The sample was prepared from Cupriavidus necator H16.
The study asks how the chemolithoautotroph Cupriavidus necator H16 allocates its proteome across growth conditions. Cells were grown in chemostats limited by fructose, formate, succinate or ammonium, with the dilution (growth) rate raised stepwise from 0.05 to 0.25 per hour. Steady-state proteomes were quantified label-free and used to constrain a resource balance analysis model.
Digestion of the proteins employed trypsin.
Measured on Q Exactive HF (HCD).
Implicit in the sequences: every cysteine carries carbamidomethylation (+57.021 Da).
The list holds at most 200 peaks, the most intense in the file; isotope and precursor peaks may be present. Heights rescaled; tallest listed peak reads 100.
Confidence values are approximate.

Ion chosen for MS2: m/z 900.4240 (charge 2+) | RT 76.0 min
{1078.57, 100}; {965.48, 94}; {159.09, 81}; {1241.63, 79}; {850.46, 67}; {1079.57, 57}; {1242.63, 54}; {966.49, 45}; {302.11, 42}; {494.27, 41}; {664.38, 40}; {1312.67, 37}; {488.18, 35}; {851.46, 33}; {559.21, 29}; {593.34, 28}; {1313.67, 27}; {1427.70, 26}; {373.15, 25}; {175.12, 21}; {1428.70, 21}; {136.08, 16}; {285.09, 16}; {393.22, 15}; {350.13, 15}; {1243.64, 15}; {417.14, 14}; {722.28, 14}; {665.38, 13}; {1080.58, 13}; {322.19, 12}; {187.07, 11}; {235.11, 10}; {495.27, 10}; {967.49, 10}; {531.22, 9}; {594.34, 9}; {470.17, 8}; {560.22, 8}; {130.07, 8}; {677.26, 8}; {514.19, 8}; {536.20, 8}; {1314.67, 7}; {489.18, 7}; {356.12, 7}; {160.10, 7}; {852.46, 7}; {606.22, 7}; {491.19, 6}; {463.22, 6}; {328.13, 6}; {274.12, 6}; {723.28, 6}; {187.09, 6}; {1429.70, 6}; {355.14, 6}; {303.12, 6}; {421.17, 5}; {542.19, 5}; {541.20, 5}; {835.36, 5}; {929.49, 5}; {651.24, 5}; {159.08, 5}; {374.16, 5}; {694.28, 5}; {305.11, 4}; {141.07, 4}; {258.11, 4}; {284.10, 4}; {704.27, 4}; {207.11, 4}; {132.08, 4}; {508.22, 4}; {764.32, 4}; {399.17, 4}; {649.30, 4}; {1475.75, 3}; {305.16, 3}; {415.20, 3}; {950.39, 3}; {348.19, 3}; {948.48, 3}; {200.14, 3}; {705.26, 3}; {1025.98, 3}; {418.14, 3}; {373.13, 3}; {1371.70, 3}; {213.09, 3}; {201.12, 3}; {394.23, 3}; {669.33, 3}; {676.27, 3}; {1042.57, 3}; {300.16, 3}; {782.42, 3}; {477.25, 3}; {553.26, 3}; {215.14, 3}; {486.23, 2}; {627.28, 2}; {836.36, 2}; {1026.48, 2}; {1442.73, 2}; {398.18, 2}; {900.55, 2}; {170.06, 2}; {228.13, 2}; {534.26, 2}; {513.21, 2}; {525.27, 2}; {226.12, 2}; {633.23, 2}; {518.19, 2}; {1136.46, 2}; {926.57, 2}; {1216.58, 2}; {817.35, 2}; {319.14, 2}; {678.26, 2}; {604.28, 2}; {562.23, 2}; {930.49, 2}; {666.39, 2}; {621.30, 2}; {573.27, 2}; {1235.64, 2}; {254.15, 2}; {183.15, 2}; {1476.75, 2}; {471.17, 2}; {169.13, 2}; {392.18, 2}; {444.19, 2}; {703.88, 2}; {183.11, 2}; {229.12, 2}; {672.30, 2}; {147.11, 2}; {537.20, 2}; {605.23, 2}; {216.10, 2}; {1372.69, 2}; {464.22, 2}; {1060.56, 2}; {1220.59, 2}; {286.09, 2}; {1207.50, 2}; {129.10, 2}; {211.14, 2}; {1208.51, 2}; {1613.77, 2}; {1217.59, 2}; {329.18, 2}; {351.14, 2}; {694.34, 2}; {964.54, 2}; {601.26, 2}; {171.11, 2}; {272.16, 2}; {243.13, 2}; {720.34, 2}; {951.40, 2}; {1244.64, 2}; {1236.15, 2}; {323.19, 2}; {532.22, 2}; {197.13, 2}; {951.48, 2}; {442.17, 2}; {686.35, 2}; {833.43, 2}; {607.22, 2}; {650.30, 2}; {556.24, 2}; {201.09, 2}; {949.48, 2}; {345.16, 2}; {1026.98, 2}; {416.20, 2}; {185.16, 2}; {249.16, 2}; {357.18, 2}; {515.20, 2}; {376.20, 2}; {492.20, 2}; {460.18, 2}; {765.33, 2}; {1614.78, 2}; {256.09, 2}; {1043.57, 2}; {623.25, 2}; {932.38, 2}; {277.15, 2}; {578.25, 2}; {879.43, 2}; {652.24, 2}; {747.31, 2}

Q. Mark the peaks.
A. 175.12 [y1 +R]; 322.19 [y2 +F]; 393.22 [y3 +A]; 494.27 [y4 +T]; 593.34 [y5 +V]; 664.38 [y6 +A]; 850.46 [y7 +W]; 965.48 [y8 +D]; 1078.57 [y9 +L]; 1241.63 [y10 +Y]; 1312.67 [y11 +A]; 1427.70 [y12 +D]; 1613.77 [y13 +W]; 187.07 [b2 +AD]; 373.15 [b3 +W]; 488.18 [b4 +D]; 559.21 [b5 +A]; 722.28 [b6 +Y]; 835.36 [b7 +L]; 950.39 [b8 +D]; 1136.46 [b9 +W]; 1207.50 [b10 +A]; 305.16 [y2-NH3]; 376.20 [y3-NH3]; 477.25 [y4-NH3]; 833.43 [y7-NH3]; 1060.56 [y9-H2O]; 355.14 [b3-H2O]; 470.17 [b4-H2O]; 541.20 [b5-H2O]; 704.27 [b6-H2O]; 817.35 [b7-H2O]; 932.38 [b8-H2O]; 159.08 [a2]; 345.16 [a3]; 460.18 [a4]; 531.22 [a5]; 694.28 [a6]; 171.11 [int(AV)]; 183.11 [int(VT-H2O)]; 201.12 [int(VT)]; 207.11 [int(AY-CO)]; 229.12 [int(LD)]; 235.11 [int(AY)]; 249.16 [int(YL-CO)]; 254.15 [int(AVT-H2O)]; 272.16 [int(AVT)]; 274.12 [int(DW-CO)]; 277.15 [int(YL)]; 302.11 [int(DW)]; 348.19 [int(AYL)]; 350.13 [int(DAY)]; 392.18 [int(YLD)]; 415.20 [int(LDW)]; 417.14 [int(DWD)]; 463.22 [int(DAYL)]; 486.23 [int(LDWA)]; 136.08 [imm Y]; 159.09 [imm W]; 160.10 [imm W iso1]; 303.12 [int(DW) iso1]; 323.19 [y2 iso1]; 351.14 [int(DAY) iso1]; 374.16 [b3 iso1]; 394.23 [y3 iso1]; 418.14 [int(DWD) iso1]; 464.22 [int(DAYL) iso1]; 471.17 [b4-H2O iso1]; 489.18 [b4 iso1]; 495.27 [y4 iso1]; 532.22 [a5 iso1]; 560.22 [b5 iso1]; 594.34 [y5 iso1]; 665.38 [y6 iso1]; 723.28 [b6 iso1]; 836.36 [b7 iso1]; 851.46 [y7 iso1]; 852.46 [y7 iso2]; 951.40 [b8 iso1]; 966.49 [y8 iso1]; 967.49 [y8 iso2]; 1079.57 [y9 iso1]; 1080.58 [y9 iso2]; 1242.63 [y10 iso1]; 1243.64 [y10 iso2]; 1244.64 [y10 iso3]; 1313.67 [y11 iso1]; 1314.67 [y11 iso2]; 1428.70 [y12 iso1]; 1429.70 [y12 iso2]; 1614.78 [y13 iso1]

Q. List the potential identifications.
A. ADWDAYLDWAVTAFR
Conf.: 0.99

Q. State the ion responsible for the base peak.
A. mz=1078.57; ion=y9; description=the last 9 residues (LDWAVTAFR), charge 1+

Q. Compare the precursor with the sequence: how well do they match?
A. The theoretical m/z is 900.4230, which gives an error of +1.1 ppm.

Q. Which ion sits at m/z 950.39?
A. Assignment for m/z 950.39: b8, i.e. the first 8 residues (ADWDAYLD), charge 1+.

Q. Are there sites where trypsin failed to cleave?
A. Count: 0.